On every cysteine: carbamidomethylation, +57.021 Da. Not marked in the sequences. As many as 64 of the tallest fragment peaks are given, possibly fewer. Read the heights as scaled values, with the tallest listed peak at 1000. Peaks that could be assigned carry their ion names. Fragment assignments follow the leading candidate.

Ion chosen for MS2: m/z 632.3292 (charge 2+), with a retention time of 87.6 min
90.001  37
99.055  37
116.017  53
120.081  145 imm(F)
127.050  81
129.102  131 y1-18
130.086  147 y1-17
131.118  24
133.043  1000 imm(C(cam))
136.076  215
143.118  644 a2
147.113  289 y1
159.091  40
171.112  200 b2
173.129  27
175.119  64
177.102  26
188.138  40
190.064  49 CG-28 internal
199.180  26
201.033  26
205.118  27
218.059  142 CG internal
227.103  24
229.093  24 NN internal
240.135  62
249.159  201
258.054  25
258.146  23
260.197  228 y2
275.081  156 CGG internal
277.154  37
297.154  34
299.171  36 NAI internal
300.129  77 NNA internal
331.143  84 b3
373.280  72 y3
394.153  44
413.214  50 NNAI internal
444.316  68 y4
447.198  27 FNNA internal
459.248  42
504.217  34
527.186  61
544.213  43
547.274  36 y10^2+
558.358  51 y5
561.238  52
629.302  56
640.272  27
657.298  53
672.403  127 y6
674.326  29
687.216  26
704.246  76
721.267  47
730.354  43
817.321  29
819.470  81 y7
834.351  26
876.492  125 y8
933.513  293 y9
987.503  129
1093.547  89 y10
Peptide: GLCGGFNNAIIK
Reliability: almost certain
Modifications: only the fixed ones; Calculated mass: 1262.6441 Da; Precursor mass error: -0.2 ppm; Cleavages seen: 10 of 11; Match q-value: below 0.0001; Order taken from the database: G1-L2

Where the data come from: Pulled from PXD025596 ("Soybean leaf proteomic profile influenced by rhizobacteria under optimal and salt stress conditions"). Taxonomy: Glycine max. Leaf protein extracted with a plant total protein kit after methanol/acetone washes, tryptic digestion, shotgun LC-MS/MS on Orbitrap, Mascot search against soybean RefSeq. Sample conditions: material: leaf; setting: growth chamber, vermiculite; time: 28 days after planting. Digestion of the proteins employed trypsin. Instrument used: Q Exactive HF.